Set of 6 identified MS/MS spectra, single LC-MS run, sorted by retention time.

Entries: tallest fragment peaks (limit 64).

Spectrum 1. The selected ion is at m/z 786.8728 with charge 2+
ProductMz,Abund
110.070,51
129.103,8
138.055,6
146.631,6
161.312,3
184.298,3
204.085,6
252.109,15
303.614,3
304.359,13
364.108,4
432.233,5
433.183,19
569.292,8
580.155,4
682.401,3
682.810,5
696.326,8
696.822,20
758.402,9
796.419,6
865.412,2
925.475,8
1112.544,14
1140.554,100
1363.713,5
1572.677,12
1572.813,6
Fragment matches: 110.070 (H immonium); 252.109 (internal-HN); 432.233 (b3); 433.183 (y3); 569.292 (b4); 696.326 (b11^2+); 796.419 (b6); 925.475 (b7); 1140.554 (b9)
Candidates, best first:
1. RFQHLNESQHNY, probability 99%
Molecular formula: C68H97N23O21
Monoisotopic mass: 1571.7229 Da
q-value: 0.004
Source protein: Opioid growth factor receptor-like protein 1 (OGFRL1, Q5TC84)
Measured neutral mass: 1571.731 Da
Residues whose order the peaks leave open: R1-Q3, L5-N6, S8-Q9, H10-N11

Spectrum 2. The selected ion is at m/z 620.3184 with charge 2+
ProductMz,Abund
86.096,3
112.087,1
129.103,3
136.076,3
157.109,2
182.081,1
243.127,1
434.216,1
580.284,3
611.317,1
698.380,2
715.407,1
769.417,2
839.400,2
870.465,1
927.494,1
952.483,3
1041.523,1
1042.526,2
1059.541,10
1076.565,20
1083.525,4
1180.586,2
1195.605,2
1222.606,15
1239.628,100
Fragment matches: 86.096 (L/I immonium); 112.087 (R-NH3 immonium); 136.076 (Y immonium); 182.081 (y1); 611.317 (precursor-H2O^2+); 698.380 (b6-NH3); 715.407 (b6); 769.417 (b7-NH3); 839.400 (y8); 870.465 (b8-NH3); 952.483 (y9); 1041.523 (b10-NH3); 1083.525 (y10); 1239.628 (precursor)
Candidates, best first:
1. RMLGTRATGNY, probability 90%
Molecular formula: C51H86N18O16S
Monoisotopic mass: 1238.6190 Da
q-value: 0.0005
Source protein: DDB1- and CUL4-associated factor 6 (DCAF6, Q58WW2)
Measured neutral mass: 1238.622 Da
Residues whose order the peaks leave open: G4-R6, A7-N10

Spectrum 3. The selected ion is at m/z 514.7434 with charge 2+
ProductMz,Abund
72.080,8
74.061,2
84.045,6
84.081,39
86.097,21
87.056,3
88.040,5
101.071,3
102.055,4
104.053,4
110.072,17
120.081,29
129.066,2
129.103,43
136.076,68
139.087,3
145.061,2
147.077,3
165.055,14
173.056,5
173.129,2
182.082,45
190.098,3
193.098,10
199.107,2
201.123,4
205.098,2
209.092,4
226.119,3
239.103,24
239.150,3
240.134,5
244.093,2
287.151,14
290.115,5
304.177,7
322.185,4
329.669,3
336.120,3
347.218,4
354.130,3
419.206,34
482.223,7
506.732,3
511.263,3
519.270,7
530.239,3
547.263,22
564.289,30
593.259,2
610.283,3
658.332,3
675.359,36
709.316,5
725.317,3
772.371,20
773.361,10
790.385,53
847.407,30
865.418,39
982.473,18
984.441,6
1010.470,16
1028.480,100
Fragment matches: 84.045 (Q-NH3 immonium); 84.081 (K-NH3 immonium); 88.040 (D immonium); 101.071 (Q immonium); 120.081 (F immonium); 136.076 (Y immonium); 145.061 (internal-DG-CO); 173.056 (internal-DG); 182.082 (y1); 239.103 (y2); 244.093 (internal-DQ); 287.151 (b2-NH3); 304.177 (b2); 329.669 (b5-NH3^2+); 336.120 (y3-H2O); 354.130 (y3); 419.206 (b3); 482.223 (y4); 519.270 (a4); 530.239 (b4-NH3); 547.263 (b4); 593.259 (y5-NH3); 610.283 (y5); 658.332 (b5-NH3); 675.359 (b5); 725.317 (y6); 772.371 (b6-H2O); 773.361 (b6-NH3); 790.385 (b6); 847.407 (b7); 1028.480 (precursor)
Candidates, best first:
1. FRDQKDGY, probability 99%
Molecular formula: C45H65N13O15
Monoisotopic mass: 1027.4723 Da
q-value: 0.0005
Measured neutral mass: 1027.472 Da
Residues whose order the peaks leave open: F1-R2

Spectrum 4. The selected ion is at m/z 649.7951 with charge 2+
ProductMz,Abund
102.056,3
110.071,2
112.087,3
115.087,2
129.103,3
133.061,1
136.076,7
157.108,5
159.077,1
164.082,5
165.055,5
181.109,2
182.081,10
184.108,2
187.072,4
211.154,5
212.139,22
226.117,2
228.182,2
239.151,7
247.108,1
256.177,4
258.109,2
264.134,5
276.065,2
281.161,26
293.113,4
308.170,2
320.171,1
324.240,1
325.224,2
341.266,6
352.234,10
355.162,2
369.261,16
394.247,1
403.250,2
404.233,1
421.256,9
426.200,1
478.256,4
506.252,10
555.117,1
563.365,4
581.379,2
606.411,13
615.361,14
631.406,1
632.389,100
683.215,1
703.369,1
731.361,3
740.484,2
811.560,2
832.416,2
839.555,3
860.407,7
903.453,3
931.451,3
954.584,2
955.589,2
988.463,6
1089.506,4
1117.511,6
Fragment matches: 102.056 (E immonium); 112.087 (R-NH3 immonium); 136.076 (Y immonium); 182.081 (y1); 293.113 (y2-H2O); 320.171 (b2); 478.256 (a3); 506.252 (b3); 703.369 (a5); 731.361 (b5); 832.416 (a6); 860.407 (b6); 903.453 (a7); 931.451 (b7); 988.463 (b8); 1089.506 (a9); 1117.511 (b9)
Candidates, best first:
1. RYWPQEAGEY, probability 99%
Molecular formula: C60H79N15O18
Monoisotopic mass: 1297.5728 Da
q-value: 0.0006
Source protein: Filamin-A (FLNA, P21333)
Measured neutral mass: 1297.576 Da
Residues whose order the peaks leave open: R1-Y2, P4-Q5

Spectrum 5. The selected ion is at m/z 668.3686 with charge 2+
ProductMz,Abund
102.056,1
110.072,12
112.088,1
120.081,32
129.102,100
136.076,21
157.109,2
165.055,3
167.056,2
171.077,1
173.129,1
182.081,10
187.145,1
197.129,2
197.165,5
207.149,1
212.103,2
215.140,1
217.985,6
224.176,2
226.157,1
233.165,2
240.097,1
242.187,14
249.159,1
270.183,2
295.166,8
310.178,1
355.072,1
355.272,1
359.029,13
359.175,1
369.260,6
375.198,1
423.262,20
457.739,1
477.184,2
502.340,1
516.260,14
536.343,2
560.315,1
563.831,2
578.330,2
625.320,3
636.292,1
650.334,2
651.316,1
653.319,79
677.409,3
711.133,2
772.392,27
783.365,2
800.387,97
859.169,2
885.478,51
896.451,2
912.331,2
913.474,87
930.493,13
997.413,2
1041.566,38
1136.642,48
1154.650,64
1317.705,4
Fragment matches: 102.056 (E immonium); 110.072 (H immonium); 112.088 (R-NH3 immonium); 120.081 (F immonium); 136.076 (Y immonium); 182.081 (y1); 242.187 (internal-IK); 295.166 (y2); 355.272 (internal-IKL); 423.262 (y3); 502.340 (internal-FIKL); 516.260 (b4); 536.343 (y4); 625.320 (a5); 636.292 (b5-NH3); 653.319 (b5); 772.392 (a6); 783.365 (b6-NH3); 800.387 (b6); 885.478 (a7); 896.451 (b7-NH3); 913.474 (b7); 1041.566 (b8); 1136.642 (b9-H2O); 1154.650 (b9)
Candidates, best first:
1. RVMEHFIKLY, probability 99%
Molecular formula: C63H98N16O14S
Monoisotopic mass: 1334.7169 Da
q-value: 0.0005
Source protein: Endoplasmic reticulum chaperone BiP (HSPA5, P11021)
Measured neutral mass: 1334.723 Da
Residues whose order the peaks leave open: R1-E4

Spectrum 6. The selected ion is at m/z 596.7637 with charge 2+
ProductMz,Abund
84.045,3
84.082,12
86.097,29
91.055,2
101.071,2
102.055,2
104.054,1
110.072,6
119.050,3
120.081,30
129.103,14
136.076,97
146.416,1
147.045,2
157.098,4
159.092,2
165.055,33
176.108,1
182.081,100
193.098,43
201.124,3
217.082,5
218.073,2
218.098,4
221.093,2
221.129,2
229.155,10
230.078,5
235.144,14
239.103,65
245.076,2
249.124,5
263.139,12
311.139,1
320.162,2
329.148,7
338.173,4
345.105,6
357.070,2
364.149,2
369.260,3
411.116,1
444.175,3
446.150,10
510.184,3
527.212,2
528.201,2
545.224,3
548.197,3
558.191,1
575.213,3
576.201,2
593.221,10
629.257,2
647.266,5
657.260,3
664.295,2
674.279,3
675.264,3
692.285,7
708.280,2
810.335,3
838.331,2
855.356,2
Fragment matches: 120.081 (F immonium); 129.103 (internal-VG-CO); 136.076 (Y immonium); 157.098 (internal-VG); 182.081 (y1); 217.082 (internal-TD); 221.093 (y2-H2O); 221.129 (a2); 230.078 (internal-DN); 235.144 (internal-VY-CO); 239.103 (y2); 249.124 (b2); 263.139 (internal-VY); 320.162 (y3-H2O); 329.148 (internal-NDV); 338.173 (y3); 345.105 (internal-DND); 364.149 (b3); 444.175 (internal-DNDV); 446.150 (internal-TDND); 575.213 (b5-H2O); 576.201 (b5-NH3); 593.221 (b5); 664.295 (a6); 674.279 (b6-H2O); 675.264 (b6-NH3); 692.285 (b6); 838.331 (b7-NH3); 855.356 (b7)
Candidates, best first:
1. FTDNDVYVGY, probability 99%
Molecular formula: C55H73N11O19
Monoisotopic mass: 1191.5084 Da
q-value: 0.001
Source protein: Heat shock 70 kDa protein 13 (HSPA13, P48723)
Measured neutral mass: 1191.513 Da
Residues whose order the peaks leave open: F1-T2, N4-D5

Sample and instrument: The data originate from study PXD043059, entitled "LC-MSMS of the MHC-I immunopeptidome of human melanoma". The biological material was derived from Homo sapiens. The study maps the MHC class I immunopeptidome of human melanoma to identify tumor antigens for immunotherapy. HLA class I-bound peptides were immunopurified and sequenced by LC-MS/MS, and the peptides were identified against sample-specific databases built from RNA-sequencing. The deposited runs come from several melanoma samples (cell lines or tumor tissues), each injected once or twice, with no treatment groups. Experimental condition: extract: MHC class I immunoprecipitated peptides. These peptides were analyzed without prior protease digestion. The mass spectrometer was orbitrap.